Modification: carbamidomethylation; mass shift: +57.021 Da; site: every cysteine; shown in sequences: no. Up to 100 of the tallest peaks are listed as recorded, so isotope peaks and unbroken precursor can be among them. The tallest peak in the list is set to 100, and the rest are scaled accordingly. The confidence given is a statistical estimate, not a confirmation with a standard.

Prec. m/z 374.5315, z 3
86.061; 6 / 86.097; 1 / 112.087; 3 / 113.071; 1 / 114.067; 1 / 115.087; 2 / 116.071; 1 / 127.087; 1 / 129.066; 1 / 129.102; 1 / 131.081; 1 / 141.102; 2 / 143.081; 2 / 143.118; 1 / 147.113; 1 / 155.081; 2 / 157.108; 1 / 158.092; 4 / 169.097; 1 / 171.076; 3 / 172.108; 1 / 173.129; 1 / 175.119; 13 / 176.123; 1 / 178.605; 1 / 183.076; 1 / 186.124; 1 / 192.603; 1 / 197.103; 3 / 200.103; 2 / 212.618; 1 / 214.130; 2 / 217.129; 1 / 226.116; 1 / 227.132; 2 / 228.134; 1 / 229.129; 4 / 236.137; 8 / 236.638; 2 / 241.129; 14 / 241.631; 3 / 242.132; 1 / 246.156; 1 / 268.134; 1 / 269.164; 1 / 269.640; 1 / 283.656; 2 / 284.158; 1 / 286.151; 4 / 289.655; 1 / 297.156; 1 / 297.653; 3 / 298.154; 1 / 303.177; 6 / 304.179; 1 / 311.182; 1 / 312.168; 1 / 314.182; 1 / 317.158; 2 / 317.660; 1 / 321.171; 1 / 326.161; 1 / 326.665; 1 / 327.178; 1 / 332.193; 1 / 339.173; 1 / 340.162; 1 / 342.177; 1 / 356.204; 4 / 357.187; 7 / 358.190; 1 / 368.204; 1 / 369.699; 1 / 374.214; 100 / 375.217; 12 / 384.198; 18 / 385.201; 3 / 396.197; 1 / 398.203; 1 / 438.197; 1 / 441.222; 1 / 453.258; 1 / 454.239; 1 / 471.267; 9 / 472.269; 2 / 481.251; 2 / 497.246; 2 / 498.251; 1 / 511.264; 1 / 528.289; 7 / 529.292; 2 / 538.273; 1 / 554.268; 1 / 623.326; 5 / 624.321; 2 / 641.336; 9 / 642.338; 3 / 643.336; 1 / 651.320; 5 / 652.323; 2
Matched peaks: 175.119 y1; 246.156 y2; 303.177 y3; 471.267 y5; 236.137 y5++; 528.289 y6; 641.336 y7; 321.171 y7++; 369.699 y8++; 214.130 b2; 327.178 b3; 384.198 b4; 192.603 b4++; 481.251 b5; 241.129 b5++; 297.653 b6++; 651.320 b7; 326.161 b7++; 157.108 y1-H2O; 158.092 y1-NH3; 229.129 y2-NH3; 286.151 y3-NH3; 356.204 y4-H2O; 357.187 y4-NH3; 454.239 y5-NH3; 511.264 y6-NH3; 197.103 b2-NH3; 317.158 b7-H2O++; 453.258 a5; 623.326 a7; 127.087 internal GP-CO; 129.066 internal AG; 141.102 internal PA-CO; 143.081 internal P[Oxidation]G-CO; 155.081 internal GP; 169.097 internal PA; 171.076 internal P[Oxidation]G; 200.103 internal AGA; 226.116 internal GPA; 297.156 internal PAGA; 438.197 internal P[Oxidation]GPP[Oxidation]G; 112.087 immonium R-NH3; 176.123 y1 isotope; 236.638 y5++ isotope; 241.631 b5++ isotope; 242.132 b5++ 2nd isotope; 298.154 b6++ isotope; 304.179 y3 isotope; 317.660 b7-H2O++ isotope; 326.665 b7++ isotope; 358.190 y4-NH3 isotope; 385.201 b4 isotope; 472.269 y5 isotope; 529.292 y6 isotope; 642.338 y7 isotope; 643.336 y7 2nd isotope; 652.323 b7 isotope
Hits:
1) GRP[Oxidation]GPP[Oxidation]GPAGAR, probability 75%

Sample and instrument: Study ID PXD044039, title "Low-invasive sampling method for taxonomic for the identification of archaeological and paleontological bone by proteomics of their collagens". Tape-disc sampling of bone, urea extraction, 10 kDa filter eFASP tryptic digestion (or gelatinization and in-solution trypsin digestion for other sampling methods), C18 desalting; LC-MS/MS on Q Exactive Plus and MALDI FTICR MS. Experimental condition: material: bone. For digestion, trypsin was used. The data come from Q Exactive Plus.